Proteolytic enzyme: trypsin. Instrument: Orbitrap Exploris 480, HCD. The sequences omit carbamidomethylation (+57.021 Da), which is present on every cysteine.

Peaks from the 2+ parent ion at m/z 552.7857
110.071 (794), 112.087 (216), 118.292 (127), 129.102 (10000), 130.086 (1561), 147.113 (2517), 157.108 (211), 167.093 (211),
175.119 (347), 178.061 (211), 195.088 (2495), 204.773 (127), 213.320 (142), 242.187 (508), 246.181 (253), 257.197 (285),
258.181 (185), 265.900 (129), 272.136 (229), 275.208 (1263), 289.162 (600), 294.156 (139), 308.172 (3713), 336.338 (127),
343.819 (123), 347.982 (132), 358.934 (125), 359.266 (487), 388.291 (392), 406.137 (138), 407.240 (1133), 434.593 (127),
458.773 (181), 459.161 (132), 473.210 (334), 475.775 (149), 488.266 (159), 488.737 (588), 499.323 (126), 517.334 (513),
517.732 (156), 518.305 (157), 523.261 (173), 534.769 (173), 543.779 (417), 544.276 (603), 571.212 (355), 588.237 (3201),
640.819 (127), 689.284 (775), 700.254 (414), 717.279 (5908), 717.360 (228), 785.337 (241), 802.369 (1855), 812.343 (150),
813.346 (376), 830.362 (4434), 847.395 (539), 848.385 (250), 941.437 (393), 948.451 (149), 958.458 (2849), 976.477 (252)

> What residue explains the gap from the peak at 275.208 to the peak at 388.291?
Gap 113.083: leucine or isoleucine (L/I), residue mass 113.084.

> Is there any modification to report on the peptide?
No modification to report.

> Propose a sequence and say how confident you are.
RDSNDELKK
Estimated probability: 99%

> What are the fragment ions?
147.113 = y1, 275.208 = y2, 388.291 = y3, 517.334 = y4, 272.136 = b2, 473.210 = b4, 588.237 = b5, 717.279 = b6, 830.362 = b7, 958.458 = b8, 129.102 = y1-H2O, 130.086 = y1-NH3, 257.197 = y2-H2O, 258.181 = y2-NH3, 499.323 = y4-H2O, 308.172 = y5-NH3++, 571.212 = b5-NH3, 700.254 = b6-NH3, 941.437 = b8-NH3, 689.284 = a6, 802.369 = a7, 543.779 = prec-H2O++, 544.276 = prec-NH3++, 242.187 = internal-LK, 112.087 = imm(R-NH3)

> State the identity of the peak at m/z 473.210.
Identity of m/z 473.210: b4 - the first 4 residues (RDSN), charge 1+.